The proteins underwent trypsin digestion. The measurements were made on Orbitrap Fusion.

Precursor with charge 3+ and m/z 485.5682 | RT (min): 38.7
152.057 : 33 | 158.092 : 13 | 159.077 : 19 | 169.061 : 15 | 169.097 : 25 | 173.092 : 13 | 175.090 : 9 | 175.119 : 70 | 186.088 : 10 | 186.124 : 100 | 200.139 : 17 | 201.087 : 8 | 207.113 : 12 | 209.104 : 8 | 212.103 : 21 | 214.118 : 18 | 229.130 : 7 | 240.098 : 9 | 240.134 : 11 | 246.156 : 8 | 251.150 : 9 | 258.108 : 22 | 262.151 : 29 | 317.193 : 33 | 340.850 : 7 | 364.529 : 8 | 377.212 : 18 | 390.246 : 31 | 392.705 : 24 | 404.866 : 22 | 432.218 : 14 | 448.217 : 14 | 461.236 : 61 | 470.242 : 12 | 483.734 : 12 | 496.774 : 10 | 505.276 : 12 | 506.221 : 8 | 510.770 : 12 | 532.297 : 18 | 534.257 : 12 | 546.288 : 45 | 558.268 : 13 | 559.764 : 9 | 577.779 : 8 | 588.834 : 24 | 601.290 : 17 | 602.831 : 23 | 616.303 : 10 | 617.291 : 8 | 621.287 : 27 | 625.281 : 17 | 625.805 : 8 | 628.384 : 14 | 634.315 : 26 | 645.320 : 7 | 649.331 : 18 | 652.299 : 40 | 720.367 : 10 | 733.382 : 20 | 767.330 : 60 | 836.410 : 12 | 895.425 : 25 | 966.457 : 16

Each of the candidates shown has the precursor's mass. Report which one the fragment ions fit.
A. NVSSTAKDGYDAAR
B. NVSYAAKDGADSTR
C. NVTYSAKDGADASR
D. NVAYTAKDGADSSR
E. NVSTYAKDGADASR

Option A. b and y ions with a match: 14 for A, 4 for B, 5 for C, 6 for D and 6 for E.

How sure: very high
Annotation:
175.119  y1
246.156  y2
317.193  y3
432.218  y4
652.299  y6
767.330  y7
895.425  y8
448.217  y8^2+
966.457  y9
483.734  y9^2+
534.257  y10^2+
577.779  y11^2+
621.287  y12^2+
214.118  b2
158.092  y1-NH3
229.130  y2-NH3
186.124  a2
258.108  DAA internal